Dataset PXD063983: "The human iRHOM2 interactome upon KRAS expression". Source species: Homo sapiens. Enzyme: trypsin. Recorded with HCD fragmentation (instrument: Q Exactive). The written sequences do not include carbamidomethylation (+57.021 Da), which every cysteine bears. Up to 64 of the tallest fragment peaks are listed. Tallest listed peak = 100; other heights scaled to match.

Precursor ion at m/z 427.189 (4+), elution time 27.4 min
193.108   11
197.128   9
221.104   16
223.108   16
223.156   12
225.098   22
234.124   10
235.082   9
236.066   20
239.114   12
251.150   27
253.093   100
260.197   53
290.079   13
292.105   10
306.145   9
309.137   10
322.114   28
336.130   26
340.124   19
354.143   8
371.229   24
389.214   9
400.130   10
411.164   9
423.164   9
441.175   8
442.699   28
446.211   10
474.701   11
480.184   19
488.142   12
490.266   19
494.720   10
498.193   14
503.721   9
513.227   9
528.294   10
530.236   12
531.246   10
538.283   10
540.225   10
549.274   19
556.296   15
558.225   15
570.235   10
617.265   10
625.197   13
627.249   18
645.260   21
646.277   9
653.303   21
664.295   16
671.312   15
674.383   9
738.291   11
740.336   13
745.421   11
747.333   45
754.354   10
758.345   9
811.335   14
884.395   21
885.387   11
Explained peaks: 260.197 y2, 549.274 y4, 664.295 y5, 811.335 y6, 474.701 y7²⁺, 531.246 y8²⁺, 340.124 b3, 441.175 b4, 498.193 b5, 645.260 b6, 758.345 b7, 371.229 y3-H2O, 646.277 y5-H2O, 747.333 y6-CH4SO, 884.395 y7-CH4SO, 442.699 y7-CH4SO²⁺, 322.114 b3-H2O, 423.164 b4-H2O, 480.184 b5-H2O, 627.249 b6-H2O, 740.336 b7-H2O, 570.235 b10-H2O²⁺, 617.265 a6, 306.145 int. TGF, 336.130 int. N[Deamidated]HT-H2O, 354.143 int. N[Deamidated]HT, 400.130 int. HM[Oxidation]D, 411.164 int. N[Deamidated]HTG
Peptide call: SN[Deamidated]HTGFLHM[Oxidation]DCEIK
Match confidence: strong
Alternatives: none found
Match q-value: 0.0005
Species: Homo sapiens
Observed mass: 1704.727 Da
Order not shown by the fragments: S1-H3, C11-E12, I13-K14